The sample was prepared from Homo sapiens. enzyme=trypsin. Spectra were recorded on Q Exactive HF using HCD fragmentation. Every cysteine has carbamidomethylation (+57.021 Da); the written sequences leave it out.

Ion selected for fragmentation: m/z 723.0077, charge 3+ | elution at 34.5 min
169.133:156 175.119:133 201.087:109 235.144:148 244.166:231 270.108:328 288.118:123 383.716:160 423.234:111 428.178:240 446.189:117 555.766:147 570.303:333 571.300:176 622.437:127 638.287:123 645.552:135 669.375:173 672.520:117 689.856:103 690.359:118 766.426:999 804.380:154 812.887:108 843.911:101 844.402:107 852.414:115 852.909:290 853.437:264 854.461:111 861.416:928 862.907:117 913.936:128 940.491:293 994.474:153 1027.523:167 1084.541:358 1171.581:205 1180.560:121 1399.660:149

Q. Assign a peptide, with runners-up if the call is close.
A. GTEASPPQNNSGSSSPVFTFR (prob. 99%)

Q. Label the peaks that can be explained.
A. 175.119 is y1, 201.087 is int EA, 270.108 is b3-18, 288.118 is b3, 383.716 is y6^2+, 423.234 is y3, 428.178 is b5-18, 446.189 is b5, 570.303 is y4, 638.287 is int PPQNNS, 669.375 is y5, 766.426 is y6, 804.380 is y15-17^2+, 812.887 is y15^2+, 852.414 is y16-18^2+, 852.909 is y16-17^2+, 861.416 is y16^2+, 940.491 is y8, 1027.523 is y9, 1084.541 is y10, 1171.581 is y11, 1399.660 is y13

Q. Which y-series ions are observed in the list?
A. y1, y3, y4, y5, y6, y8, y9, y10, y11, y13, y15 and y16.

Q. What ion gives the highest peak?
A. The m/z 766.426 peak is y6, meaning the last 6 residues (PVFTFR), charge 1+.

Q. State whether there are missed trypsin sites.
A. Count: 0.

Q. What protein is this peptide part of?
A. Calmodulin-regulated spectrin-associated protein 3 (CAMSAP3, Q9P1Y5), residues 337 to 357.